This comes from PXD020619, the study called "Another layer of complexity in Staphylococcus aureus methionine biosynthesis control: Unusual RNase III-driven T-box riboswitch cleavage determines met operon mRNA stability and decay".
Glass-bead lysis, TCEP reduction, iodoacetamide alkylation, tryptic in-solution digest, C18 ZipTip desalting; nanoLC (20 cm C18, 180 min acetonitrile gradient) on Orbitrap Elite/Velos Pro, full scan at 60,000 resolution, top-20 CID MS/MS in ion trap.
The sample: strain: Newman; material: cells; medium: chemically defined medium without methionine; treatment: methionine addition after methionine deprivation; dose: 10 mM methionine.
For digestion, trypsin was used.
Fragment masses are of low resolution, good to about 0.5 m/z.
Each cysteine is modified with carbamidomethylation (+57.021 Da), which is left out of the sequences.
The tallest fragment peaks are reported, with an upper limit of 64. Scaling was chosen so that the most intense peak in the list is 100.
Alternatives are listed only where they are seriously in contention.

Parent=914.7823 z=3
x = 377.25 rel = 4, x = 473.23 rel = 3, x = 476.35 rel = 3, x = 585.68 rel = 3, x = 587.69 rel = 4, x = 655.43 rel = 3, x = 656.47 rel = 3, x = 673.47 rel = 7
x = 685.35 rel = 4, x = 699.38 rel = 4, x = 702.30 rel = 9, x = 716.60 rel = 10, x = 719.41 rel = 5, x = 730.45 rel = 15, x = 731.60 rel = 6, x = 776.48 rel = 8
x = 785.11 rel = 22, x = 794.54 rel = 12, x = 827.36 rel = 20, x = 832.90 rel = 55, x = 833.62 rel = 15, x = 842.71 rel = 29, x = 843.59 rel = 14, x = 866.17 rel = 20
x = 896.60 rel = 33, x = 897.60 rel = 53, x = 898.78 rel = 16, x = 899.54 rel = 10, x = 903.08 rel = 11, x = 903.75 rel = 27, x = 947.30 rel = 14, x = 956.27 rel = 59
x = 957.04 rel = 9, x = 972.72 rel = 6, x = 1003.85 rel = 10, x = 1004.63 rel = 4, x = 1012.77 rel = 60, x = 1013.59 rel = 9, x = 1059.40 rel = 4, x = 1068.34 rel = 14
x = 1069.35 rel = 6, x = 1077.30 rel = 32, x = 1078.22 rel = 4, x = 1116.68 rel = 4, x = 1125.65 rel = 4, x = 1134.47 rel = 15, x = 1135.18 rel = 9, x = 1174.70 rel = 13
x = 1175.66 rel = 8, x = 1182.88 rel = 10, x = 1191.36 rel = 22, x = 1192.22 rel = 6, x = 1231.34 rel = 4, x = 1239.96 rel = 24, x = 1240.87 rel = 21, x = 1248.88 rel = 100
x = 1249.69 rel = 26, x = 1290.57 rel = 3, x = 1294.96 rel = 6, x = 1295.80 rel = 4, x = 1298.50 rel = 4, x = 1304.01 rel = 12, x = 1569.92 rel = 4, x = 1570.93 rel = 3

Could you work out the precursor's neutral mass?
2741.325 Da. Working: subtract the proton mass 1.00728 from the m/z, then multiply by 3.

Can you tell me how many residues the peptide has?
26 residues in total.

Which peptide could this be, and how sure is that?
FVDNNEINIDHTGVSDELGGQGVGKK [99%]

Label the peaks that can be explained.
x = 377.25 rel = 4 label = none, x = 473.23 rel = 3 label = none, x = 476.35 rel = 3 label = b4+, x = 585.68 rel = 3 label = none, x = 587.69 rel = 4 label = none, x = 655.43 rel = 3 label = y7-H2O+, x = 656.47 rel = 3 label = none, x = 673.47 rel = 7 label = y7+
x = 685.35 rel = 4 label = none, x = 699.38 rel = 4 label = none, x = 702.30 rel = 9 label = b6-NH3+, x = 716.60 rel = 10 label = y15++, x = 719.41 rel = 5 label = b6+, x = 730.45 rel = 15 label = y8+, x = 731.60 rel = 6 label = y8+ isotope, x = 776.48 rel = 8 label = none
x = 785.11 rel = 22 label = b14++ or y16++, x = 794.54 rel = 12 label = y23+++, x = 827.36 rel = 20 label = none, x = 832.90 rel = 55 label = y24+++, x = 833.62 rel = 15 label = y17-H2O++, x = 842.71 rel = 29 label = y17++, x = 843.59 rel = 14 label = none, x = 866.17 rel = 20 label = y25+++ or b25+++
x = 896.60 rel = 33 label = none, x = 897.60 rel = 53 label = none, x = 898.78 rel = 16 label = none, x = 899.54 rel = 10 label = none, x = 903.08 rel = 11 label = none, x = 903.75 rel = 27 label = none, x = 947.30 rel = 14 label = y19-H2O++, x = 956.27 rel = 59 label = y19++
x = 957.04 rel = 9 label = none, x = 972.72 rel = 6 label = y10+, x = 1003.85 rel = 10 label = y20-H2O++, x = 1004.63 rel = 4 label = none, x = 1012.77 rel = 60 label = y20++, x = 1013.59 rel = 9 label = none, x = 1059.40 rel = 4 label = b9+, x = 1068.34 rel = 14 label = y21-H2O++
x = 1069.35 rel = 6 label = none, x = 1077.30 rel = 32 label = y21++, x = 1078.22 rel = 4 label = none, x = 1116.68 rel = 4 label = none, x = 1125.65 rel = 4 label = none, x = 1134.47 rel = 15 label = y22++, x = 1135.18 rel = 9 label = none, x = 1174.70 rel = 13 label = y12+ or b10+
x = 1175.66 rel = 8 label = none, x = 1182.88 rel = 10 label = none, x = 1191.36 rel = 22 label = y23++, x = 1192.22 rel = 6 label = none, x = 1231.34 rel = 4 label = none, x = 1239.96 rel = 24 label = none, x = 1240.87 rel = 21 label = none, x = 1248.88 rel = 100 label = y24++
x = 1249.69 rel = 26 label = none, x = 1290.57 rel = 3 label = none, x = 1294.96 rel = 6 label = none, x = 1295.80 rel = 4 label = none, x = 1298.50 rel = 4 label = none, x = 1304.01 rel = 12 label = none, x = 1569.92 rel = 4 label = none, x = 1570.93 rel = 3 label = none

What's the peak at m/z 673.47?
The peak at m/z 673.47 belongs to y7+, i.e. the last 7 residues (GQGVGKK), charge 1+.

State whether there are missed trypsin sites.
The count is 1, after K25.